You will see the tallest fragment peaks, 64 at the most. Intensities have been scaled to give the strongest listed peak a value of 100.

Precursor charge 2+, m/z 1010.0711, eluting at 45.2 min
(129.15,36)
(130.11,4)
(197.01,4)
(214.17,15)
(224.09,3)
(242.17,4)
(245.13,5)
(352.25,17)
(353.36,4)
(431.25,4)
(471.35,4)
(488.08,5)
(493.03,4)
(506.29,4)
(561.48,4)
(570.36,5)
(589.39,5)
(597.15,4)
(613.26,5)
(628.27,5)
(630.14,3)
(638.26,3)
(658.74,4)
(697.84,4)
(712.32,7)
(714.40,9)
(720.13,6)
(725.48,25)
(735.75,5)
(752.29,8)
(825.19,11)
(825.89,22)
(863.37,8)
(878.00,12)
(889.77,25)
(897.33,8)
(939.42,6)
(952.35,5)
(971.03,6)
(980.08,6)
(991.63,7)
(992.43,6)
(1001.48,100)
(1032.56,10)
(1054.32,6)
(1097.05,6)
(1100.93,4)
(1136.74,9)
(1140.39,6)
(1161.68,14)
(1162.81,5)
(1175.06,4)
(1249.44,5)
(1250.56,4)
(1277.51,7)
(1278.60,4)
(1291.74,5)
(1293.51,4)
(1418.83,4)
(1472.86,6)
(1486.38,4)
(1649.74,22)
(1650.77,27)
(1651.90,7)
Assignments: a2 at 214.17, b2-H2O at 224.09, b2 at 242.17, b3-H2O at 352.25, b5-NH3 at 613.26, y5 at 628.27, b5 at 630.14, b6-NH3 at 712.32, y6 at 725.48, y14²⁺ at 825.89, y15²⁺ at 889.77, parent-H2O²⁺ at 1001.48, y9 at 1032.56, y10 at 1161.68, y10 iso1 at 1162.81, b11-NH3 at 1277.51, b11-NH3 iso1 at 1278.60, y14 at 1649.74, y14 iso1 at 1650.77
Best hit: QLKPYVEEGLHPQVIIR
Confidence: very high
Mods: none; Monoisotopic mass: 2018.1313 Da; Error: -1.8 ppm; Residues the ladder does not order: Q1-L2, P4-Y5, V6-E7, G9-H11, Q13-R17

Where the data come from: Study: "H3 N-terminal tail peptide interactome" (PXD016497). In terms of species, the sample is from Xenopus laevis. Protease used: trypsin. Instrument: Orbitrap Fusion (fragmentation by HCD). Fragment tolerance: 0.5 m/z.